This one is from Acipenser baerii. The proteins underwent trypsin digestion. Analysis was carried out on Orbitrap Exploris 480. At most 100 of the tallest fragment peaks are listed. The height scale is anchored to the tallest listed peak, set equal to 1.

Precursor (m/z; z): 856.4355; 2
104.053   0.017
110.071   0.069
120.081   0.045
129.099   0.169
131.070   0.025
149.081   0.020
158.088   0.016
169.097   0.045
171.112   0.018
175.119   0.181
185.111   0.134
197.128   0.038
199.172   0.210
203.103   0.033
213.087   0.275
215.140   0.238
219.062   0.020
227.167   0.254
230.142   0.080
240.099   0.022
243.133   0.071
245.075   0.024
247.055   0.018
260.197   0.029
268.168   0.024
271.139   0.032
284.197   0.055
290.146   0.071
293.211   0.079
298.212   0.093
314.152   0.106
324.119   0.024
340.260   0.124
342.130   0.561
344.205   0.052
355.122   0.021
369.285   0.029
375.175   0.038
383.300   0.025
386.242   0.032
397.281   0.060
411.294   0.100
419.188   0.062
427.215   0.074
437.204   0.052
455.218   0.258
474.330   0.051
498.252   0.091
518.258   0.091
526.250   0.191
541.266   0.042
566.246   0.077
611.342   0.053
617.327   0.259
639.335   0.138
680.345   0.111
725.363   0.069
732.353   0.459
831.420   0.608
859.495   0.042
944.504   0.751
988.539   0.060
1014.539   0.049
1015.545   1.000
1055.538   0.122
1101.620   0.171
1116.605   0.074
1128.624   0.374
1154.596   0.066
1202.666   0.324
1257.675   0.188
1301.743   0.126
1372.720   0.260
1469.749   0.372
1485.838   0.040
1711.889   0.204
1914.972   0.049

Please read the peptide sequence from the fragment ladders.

Neutral precursor mass: 1710.856 Da, from m/z 856.4355 at charge 2+.

The y series goes from the C-terminus, and its starting value is water plus a proton (19.018):
y1 175.119: +156.101 = R
y2 290.146: +115.027 = D
y3 419.188: +129.042 = E
y4 518.258: +99.070 = V
y5 617.327: +99.069 = V
y6 732.353: +115.026 = D
y7 831.420: +99.067 = V
y8 944.504: +113.084 = L/I
y9 1015.545: +71.041 = A
y10 1128.624: +113.079 = L/I
y11 1257.675: +129.051 = E
y13 1469.749: +212.074 = a mass that would fit D + P
The last y ion falls 242.11 short of MH+, which corresponds to a mass that would fit E + L/I, or N + Q

From a start of one proton (1.007), the b ions read from the N-terminal end:
b2 243.133: +242.126 = a mass that would fit E + L/I, or K + N
b4 455.218: +212.085 = a mass that would fit D + P

Result: [242.126][212.085]ELALVDVVEDR, incomplete where a mass is shown. L = Leu or Ile.

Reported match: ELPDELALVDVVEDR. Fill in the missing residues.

242.126: EL, 242.127 by calculation
212.085: PD, 212.080 by calculation
Total: 1710.868 Da calculated, 1710.856 Da from the precursor.

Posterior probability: 90%
Peaks accounted for: 175.119 is y1, 213.087 is int. PD, 215.140 is a2, 243.133 is b2, 245.075 is int. DE, 284.197 is int. ALV, 290.146 is y2, 298.212 is int. LAL, 324.119 is int. PDE-H2O, 342.130 is int. PDE, 397.281 is int. LALV, 419.188 is y3, 437.204 is b4-H2O, 455.218 is b4, 518.258 is y4, 526.250 is int. PDELA, 566.246 is b5-H2O, 617.327 is y5, 639.335 is int. PDELAL, 732.353 is y6, 831.420 is y7, 944.504 is y8, 1015.545 is y9, 1128.624 is y10, 1257.675 is y11, 1469.749 is y13